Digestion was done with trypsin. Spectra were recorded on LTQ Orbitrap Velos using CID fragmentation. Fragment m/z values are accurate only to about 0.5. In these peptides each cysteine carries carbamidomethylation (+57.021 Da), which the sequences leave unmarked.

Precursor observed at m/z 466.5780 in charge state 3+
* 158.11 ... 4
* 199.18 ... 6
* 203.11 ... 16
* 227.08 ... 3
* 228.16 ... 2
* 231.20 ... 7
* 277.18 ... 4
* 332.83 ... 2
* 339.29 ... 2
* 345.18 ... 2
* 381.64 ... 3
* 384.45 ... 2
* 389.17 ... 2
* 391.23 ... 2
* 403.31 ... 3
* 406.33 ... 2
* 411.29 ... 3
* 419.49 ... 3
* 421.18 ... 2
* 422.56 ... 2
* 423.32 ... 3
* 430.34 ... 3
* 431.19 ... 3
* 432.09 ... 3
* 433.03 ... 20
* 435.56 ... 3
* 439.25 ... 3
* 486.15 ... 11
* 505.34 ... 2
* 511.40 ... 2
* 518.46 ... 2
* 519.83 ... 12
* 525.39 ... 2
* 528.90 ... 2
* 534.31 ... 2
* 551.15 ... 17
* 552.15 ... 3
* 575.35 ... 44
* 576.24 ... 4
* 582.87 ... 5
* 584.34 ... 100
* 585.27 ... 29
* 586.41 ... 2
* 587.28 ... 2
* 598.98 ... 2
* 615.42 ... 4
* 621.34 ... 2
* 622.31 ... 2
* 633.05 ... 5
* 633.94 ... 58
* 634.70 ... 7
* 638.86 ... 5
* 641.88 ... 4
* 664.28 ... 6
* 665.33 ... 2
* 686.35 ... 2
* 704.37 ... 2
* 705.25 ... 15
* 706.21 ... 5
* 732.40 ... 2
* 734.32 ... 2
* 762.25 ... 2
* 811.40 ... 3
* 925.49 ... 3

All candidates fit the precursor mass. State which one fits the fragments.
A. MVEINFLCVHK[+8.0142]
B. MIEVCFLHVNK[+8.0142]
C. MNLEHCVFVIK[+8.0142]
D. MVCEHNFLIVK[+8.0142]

It is A, MVEINFLCVHK[+8.0142]. Matched b and y ions by option: 14 for A, 5 for B, 3 for C and 6 for D.

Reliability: secure, 99%
Ions assigned:
203.11	a_2
231.20	b_2
332.83	y_5^2
519.83	y_8^2
551.15	y_4
552.15	y_4 iso1
575.35	y_9-H2O^2
584.34	y_9^2
622.31	b_10^2
633.94	y_10^2
664.28	y_5
665.33	y_5 iso1
734.32	b_6
811.40	y_6
925.49	y_7